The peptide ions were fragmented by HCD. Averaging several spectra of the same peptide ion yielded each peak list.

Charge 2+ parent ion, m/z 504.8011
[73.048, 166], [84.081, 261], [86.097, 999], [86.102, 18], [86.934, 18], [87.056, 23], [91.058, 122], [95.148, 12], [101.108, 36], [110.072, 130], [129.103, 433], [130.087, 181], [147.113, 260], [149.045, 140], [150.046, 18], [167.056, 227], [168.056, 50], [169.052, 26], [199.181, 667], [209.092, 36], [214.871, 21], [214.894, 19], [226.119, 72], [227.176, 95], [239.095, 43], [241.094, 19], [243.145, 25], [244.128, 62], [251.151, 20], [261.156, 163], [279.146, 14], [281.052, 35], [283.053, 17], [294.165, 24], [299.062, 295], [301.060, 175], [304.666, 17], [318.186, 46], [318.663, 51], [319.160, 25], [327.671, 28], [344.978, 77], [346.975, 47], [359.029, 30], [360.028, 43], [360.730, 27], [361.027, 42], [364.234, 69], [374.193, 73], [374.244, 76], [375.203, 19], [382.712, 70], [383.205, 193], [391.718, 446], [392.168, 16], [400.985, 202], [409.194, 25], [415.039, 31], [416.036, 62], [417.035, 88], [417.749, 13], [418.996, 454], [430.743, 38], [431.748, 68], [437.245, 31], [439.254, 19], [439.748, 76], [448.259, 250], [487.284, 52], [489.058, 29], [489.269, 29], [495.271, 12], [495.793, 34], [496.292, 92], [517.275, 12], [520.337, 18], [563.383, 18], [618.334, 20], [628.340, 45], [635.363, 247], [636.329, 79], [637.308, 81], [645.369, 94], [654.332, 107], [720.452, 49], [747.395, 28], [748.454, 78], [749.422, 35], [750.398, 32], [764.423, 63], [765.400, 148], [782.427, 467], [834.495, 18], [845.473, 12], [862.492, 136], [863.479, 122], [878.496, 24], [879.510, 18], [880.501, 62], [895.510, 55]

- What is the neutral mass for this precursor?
  1007.588 Da [(m/z − 1.00728) × 2].

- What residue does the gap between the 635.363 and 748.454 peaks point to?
  That is a gap of 113.091, so it matches leucine or isoleucine (L/I) (residue mass 113.084).

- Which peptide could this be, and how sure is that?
  IIHRDINK, 0.99

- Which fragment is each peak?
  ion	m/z
L/I immonium	86.10
a(2)+	199.18
y(6)+	782.43
y(6)++	391.72
y(1)-H2O+	129.10
K-NH3 immonium	84.08
y(1)+	147.11
y(7)++	448.26
b(5)+	635.36
y(6)-NH3++	383.21
y(1)-NH3+	130.09
y(2)+	261.16
y(6)-NH3+	765.40
b(7)+	862.49
H immonium	110.07
b(2)+	227.18
y(5)+	645.37
precursor-NH3++	496.29
b(6)+	748.45
y(3)+	374.24
y(7)-NH3++	439.75
y(6)-H2O++	382.71
b(3)+	364.23
b(7)++	431.75
y(6)-H2O+	764.42
y(2)-NH3+	244.13
y(7)+	895.51
a(6)+	720.45
b(5)++	318.19
y(5)-NH3+	628.34
K immonium	101.11
precursor-H2O++	495.79
y(4)+	489.27
y(2)-H2O+	243.15
int(HRD)	409.19
int(HR)	294.17
N immonium	87.06
int(IH)	251.15
b(5)-NH3+	618.33
y(7)-H2O++	439.25
b(4)+	520.34
a(7)+	834.50

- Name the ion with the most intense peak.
  The ion L/I immonium gives the peak at m/z 86.097; it corresponds to the immonium ion of leucine or isoleucine.

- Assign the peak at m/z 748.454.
  For m/z 748.454, the assignment is b(6)+: the first 6 residues (IIHRDI), charge 1+.

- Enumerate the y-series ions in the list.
  y1, y2, y3, y4, y5, y6 and y7.

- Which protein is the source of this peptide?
  Fructose-1,6-bisphosphatase class 1 (fbp, P0A993), residues 35 to 42.